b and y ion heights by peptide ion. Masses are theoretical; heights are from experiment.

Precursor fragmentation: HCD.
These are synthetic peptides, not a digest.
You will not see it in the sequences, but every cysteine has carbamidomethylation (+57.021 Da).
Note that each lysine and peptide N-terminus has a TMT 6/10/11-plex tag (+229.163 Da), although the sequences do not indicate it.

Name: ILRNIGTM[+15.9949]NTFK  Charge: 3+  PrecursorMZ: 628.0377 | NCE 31
523.34,10000 (y2);
738.43,7778 (y4);
376.28,6665 (y1);
624.39,5000 (y3);
306.72,2778 (b3 2+);
363.74,2778 (b4 2+);
680.38,2778 (b10 2+);
770.43,2778 (y11 2+);
343.25,2222 (b1);
572.84,2222 (b8 2+);
629.86,2222 (b9 2+);
499.32,1666 (b7 2+);
420.29,1111 (b5 2+);
448.80,1111 (b6 2+);
456.34,1111 (b2);
753.92,1111 (b11 2+);
997.64,1111 (b7);
1043.54,1111 (y7);
713.89,555 (y10 2+);
839.57,555 (b5);
885.47,555 (y5);
896.59,555 (b6)

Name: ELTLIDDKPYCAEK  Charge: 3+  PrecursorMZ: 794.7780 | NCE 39
677.38,10000 (y7 2+);
376.28,9102 (y1);
359.21,6899 (b1);
996.50,5498 (y6);
1029.57,5000 (b7);
686.43,4600 (b4);
914.54,4600 (b6);
734.90,3999 (y8 2+);
573.34,3601 (b3);
472.30,3301 (b2);
505.32,2800 (y2);
693.92,2700 (b8 2+);
736.39,2000 (y4);
899.45,1899 (y5);
799.51,1500 (b5)

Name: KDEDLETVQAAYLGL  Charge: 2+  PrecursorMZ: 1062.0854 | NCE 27
829.95,10000 (b11 2+);
794.44,5649 (b10 2+);
911.49,4707 (b12 2+);
758.92,3530 (b9 2+);
968.03,1882 (b13 2+);
694.89,1294 (b8 2+);
996.54,823 (b14 2+);
645.35,588 (b7 2+);
946.52,588 (b4);
1388.77,471 (b8);
1188.65,353 (b6);
302.21,235 (y3);
465.27,235 (y4);
702.46,235 (b2);
735.40,235 (y7);
1289.70,235 (b7);
1516.83,235 (b9);
536.31,118 (y5);
587.43,118 (b1);
1059.61,118 (b5);
1587.86,118 (b10);
1658.90,118 (b11)